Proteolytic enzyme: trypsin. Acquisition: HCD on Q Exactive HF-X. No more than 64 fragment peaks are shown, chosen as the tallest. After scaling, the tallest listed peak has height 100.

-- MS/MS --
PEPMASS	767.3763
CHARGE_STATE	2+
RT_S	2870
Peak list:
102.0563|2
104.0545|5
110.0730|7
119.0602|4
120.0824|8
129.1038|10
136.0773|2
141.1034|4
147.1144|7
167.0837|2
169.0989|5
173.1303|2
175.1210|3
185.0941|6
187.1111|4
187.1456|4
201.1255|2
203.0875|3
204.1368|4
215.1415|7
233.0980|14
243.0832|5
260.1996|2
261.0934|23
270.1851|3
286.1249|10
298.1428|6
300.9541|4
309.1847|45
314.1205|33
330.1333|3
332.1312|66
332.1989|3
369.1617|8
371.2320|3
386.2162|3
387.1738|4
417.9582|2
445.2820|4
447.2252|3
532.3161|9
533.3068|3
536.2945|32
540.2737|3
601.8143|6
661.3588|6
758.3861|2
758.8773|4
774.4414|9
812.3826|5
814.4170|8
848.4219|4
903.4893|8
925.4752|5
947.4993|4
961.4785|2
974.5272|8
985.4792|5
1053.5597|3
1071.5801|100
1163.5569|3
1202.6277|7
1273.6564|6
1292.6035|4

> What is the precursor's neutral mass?
Taking the proton mass 1.00728 off the m/z and then multiplying by 2 gives 1532.738 Da.

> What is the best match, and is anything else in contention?
EMAMPAELESGQIK, probability 0.99

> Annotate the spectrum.
y1+ (147.11) | y2+ (260.20) | y4+ (445.28) | y5+ (532.32) | y6+ (661.36) | y7+ (774.44) | y8+ (903.49) | y9+ (974.53) | y10+ (1071.58) | y10++ (536.29) | y11+ (1202.63) | y11++ (601.81) | y12+ (1273.66) | b2+ (261.09) | b3+ (332.13) | y1-H2O+ (129.10) | y3-NH3+ (371.23) | y10-H2O+ (1053.56) | b2-H2O+ (243.08) | b3-H2O+ (314.12) | a1+ (102.06) | a2+ (233.10) | internal PA-CO (141.10) | internal PA (169.10) | internal MA (203.09) | internal PAE (298.14) | internal PAELE (540.27) | Imm-M (104.05)
Further peaks fit a co-eluting peptide: IGVMFGNPETTPGGR (2+, m/z 766.89): y1+ (175.12) | b3+ (270.19) | y4+ (386.22) | y8+ (814.42) | y10+ (985.48)